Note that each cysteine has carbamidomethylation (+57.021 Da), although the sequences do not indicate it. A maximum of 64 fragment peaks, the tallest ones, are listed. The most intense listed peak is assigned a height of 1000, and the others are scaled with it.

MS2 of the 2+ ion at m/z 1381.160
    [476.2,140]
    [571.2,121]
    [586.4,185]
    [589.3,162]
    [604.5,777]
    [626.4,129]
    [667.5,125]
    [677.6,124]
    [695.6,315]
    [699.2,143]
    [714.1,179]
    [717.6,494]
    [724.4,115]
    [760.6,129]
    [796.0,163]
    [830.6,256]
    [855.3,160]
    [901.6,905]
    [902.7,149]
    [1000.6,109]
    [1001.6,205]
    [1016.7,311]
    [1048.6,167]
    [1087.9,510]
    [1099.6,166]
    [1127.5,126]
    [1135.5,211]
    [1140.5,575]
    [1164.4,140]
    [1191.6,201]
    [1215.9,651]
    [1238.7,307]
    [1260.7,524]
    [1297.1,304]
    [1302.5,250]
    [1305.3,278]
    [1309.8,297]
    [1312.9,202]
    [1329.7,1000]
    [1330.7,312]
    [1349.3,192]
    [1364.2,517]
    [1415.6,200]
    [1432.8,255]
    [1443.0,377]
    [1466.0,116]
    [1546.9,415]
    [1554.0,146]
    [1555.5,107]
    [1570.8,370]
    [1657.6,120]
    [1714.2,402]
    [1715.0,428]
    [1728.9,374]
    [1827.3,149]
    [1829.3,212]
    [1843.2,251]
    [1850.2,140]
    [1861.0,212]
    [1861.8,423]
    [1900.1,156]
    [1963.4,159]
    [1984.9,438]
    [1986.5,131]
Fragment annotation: y4 at 476.2, y5 +Q at 604.5, y6 +L at 717.6, y7 +L at 830.6, y8 +A at 901.6, y9 +D at 1016.7, y10 +A at 1087.9, y11 +Q at 1215.9, y12 +N at 1329.7, y13 +L at 1443.0, y14 +Q at 1570.8, y15 +E[+14.0157] at 1714.2, y16 +E at 1843.2, y22++ at 1260.7, b5 at 589.3, b9 at 1048.6, b10 +E[+14.0157] at 1191.6, b12 +QL at 1432.8, b13 +N at 1546.9, b16 +QAD at 1861.0, y5-H2O at 586.4, y12-NH3 at 1312.9, y14-NH3 at 1554.0, y8 iso1 at 902.7, y12 iso1 at 1330.7
Rank 1: LQM[+15.9949]EAGLCEE[+14.0157]QLNQADALLQSDVR
Match probability: 0.80
Alternative assignments: LQM[+15.9949]EAGLCE[+14.0157]EQLNQADALLQSDVR [0.10]
Taxon: Homo sapiens

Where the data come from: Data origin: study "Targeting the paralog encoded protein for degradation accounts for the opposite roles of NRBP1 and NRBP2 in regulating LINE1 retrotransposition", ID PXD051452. The sample comes from Homo sapiens. Enzymatic digestion was performed using trypsin. Fragments were measured at unit resolution, so match them within 0.5 m/z.